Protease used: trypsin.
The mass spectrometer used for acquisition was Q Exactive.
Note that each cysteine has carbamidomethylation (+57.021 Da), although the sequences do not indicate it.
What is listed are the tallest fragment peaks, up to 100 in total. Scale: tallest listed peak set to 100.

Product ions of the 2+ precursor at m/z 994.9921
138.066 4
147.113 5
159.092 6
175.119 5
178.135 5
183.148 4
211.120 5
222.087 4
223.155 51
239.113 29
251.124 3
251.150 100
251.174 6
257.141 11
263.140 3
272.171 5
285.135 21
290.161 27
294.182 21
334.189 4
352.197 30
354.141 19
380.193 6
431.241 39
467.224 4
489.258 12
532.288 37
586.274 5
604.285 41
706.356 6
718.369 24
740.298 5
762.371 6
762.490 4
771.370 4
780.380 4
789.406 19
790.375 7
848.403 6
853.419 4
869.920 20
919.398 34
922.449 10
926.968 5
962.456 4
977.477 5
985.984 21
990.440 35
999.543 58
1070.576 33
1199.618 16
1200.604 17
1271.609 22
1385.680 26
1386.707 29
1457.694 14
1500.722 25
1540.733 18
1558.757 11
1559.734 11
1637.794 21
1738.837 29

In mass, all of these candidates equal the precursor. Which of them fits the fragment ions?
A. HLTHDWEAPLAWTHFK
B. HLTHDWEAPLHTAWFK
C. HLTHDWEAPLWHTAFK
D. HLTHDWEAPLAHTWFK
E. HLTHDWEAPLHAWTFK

Choose A, HLTHDWEAPLAWTHFK.

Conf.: 99%
Interpreted peaks:
y1 147.113
imm(W) 159.092
internal TH-28 211.120
a2 223.155
internal TH 239.113
b2 251.150
internal HF-28 257.141
internal HF 285.135
y2 294.182
b3-18 334.189
b3 352.197
internal THD 354.141
y3 431.241
internal LTHD 467.224
b4 489.258
y4 532.288
b5-18 586.274
b5 604.285
y5 718.369
a6 762.371
y6 789.406
b6 790.375
b14^2+ 848.403
y14^2+ 869.920
b7 919.398
p-18^2+ 985.984
b8 990.440
y8 999.543
y9 1070.576
y10 1199.618
b11 1271.609
b12 1457.694
y12 1500.722
b13-18 1540.733
b13 1558.757
y13 1637.794
y14 1738.837